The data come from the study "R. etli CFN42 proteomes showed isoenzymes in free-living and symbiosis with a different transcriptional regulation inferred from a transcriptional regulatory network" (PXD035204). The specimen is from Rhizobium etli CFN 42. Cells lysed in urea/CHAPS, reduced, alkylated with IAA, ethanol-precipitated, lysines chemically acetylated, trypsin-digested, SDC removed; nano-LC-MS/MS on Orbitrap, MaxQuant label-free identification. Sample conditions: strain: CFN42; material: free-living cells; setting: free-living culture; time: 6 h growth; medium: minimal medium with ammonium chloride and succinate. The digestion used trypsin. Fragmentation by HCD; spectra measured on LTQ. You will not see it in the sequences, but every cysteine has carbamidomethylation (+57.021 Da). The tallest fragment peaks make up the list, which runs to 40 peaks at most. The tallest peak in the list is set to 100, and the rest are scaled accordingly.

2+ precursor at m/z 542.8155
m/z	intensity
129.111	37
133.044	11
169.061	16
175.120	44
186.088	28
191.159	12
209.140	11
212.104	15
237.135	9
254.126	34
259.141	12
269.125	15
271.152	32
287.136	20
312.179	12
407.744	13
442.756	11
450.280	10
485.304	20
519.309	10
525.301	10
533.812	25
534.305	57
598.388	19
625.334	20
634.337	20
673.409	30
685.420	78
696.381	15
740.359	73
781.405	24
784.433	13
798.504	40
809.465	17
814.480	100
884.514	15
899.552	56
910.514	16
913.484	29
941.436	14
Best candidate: NRPSGLALTR
Assignment confidence: very high, 99%
Chemical formula: C45H81N17O14
Monoisotopic mass: 1083.6149 Da
Precursor error: +1.4 ppm
From protein: Transketolase (tkt, Q2K4I5)
Location: 498-507
Precursor neutral mass: 1083.616 Da
Order taken from the database: N1-R2, P3-A7
Ion assignments:
y1 175.120
b2-NH3 254.126
y2-NH3 259.141
b2 271.152
y8^2 407.744
parent-H2O^2 533.812
parent-NH3^2 534.305
b7 696.381
b8 809.465
y8 814.480
b9 910.514